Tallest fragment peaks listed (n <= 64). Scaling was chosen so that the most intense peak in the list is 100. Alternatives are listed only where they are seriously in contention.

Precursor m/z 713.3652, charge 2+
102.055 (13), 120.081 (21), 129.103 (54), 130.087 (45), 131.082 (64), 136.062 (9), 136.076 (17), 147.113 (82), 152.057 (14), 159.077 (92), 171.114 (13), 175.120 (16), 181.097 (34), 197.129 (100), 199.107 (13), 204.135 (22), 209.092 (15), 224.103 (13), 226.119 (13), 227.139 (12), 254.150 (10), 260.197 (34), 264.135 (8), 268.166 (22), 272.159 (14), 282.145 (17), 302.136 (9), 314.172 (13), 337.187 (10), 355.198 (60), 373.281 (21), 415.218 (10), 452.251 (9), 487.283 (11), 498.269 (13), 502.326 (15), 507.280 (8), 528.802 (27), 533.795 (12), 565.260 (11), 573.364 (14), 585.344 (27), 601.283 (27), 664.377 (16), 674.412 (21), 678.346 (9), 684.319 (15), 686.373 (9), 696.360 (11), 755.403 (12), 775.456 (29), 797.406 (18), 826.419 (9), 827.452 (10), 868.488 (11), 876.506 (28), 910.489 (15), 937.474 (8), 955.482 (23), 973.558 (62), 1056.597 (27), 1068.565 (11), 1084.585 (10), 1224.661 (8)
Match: SALT(+79.97)PTTTAELIK
Reliability: very high
Also possible: -
PTMs: phosphorylation on T4 | Precursor error: -0.4 ppm | Bonds covered: 11 of 12 | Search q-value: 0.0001 | Protein: Saccharopine dehydrogenase [NAD(+), L-lysine-forming] (lys-4, Q7SFX6) | Position in protein: 19-31 | Residues the ladder does not order: S1-A2
Annotation: b2 (159.077), y1 (147.113), a2 (131.082), y9 (973.558), b4-98 (355.198), y1-18 (129.103), y1-17 (130.087), y2 (260.197), internal-PT-18 (181.097), y7 (775.456), y8 (876.506), y11-98(2+) (585.344), internal-PTTTAE (601.283), y10-98 (1056.597), y10-98(2+) (528.802), b10-98 (955.482), y6 (674.412), y3 (373.281), precursor-98(2+) (664.377), y4 (502.326), y5 (573.364), b3 (272.159), internal-PT (199.107), imm(E) (102.055), internal-PT-28 (171.114), internal-AEL (314.172), b8-98 (755.403), y9(2+) (487.283), b11-98 (1068.565), internal-TAEL (415.218), b3-18 (254.150), internal-TAE (302.136), b5-98 (452.251)

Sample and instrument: Species: Neurospora crassa. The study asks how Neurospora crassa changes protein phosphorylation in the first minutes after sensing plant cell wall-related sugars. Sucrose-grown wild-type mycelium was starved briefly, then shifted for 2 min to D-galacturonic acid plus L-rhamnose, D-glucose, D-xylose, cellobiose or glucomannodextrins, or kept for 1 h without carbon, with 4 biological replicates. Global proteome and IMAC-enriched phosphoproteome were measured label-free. The peptides come from proteins digested with trypsin. The mass spectrometer used for acquisition was Q Exactive.